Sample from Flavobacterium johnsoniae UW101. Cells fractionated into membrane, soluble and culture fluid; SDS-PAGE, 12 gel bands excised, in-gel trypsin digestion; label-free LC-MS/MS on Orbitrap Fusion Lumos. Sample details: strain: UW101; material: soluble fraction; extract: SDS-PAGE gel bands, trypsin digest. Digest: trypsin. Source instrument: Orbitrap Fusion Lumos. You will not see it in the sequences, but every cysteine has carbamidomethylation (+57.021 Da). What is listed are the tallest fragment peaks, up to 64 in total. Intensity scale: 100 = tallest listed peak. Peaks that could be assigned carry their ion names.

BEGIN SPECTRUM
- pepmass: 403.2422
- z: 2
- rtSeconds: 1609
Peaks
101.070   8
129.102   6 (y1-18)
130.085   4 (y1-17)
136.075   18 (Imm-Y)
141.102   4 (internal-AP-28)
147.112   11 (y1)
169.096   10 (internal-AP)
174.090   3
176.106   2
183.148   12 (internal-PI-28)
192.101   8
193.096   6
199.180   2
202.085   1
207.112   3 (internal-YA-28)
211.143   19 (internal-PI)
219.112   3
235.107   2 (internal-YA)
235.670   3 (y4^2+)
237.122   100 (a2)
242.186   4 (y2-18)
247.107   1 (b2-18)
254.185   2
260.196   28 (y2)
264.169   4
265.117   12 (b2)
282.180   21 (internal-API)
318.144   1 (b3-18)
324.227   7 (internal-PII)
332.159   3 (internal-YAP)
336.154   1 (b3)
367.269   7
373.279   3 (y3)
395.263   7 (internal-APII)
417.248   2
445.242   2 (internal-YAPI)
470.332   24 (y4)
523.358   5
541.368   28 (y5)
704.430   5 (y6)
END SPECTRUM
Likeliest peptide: TYAPIIK [99%]
Modifications: none | Theoretical neutral mass: 804.4745 Da | Intensity explained: 87% | Protein match: Phosphoribosylformylglycinamidine cyclo-ligase (Fjoh_2353, A5FHD4) | Residues the ladder does not order: none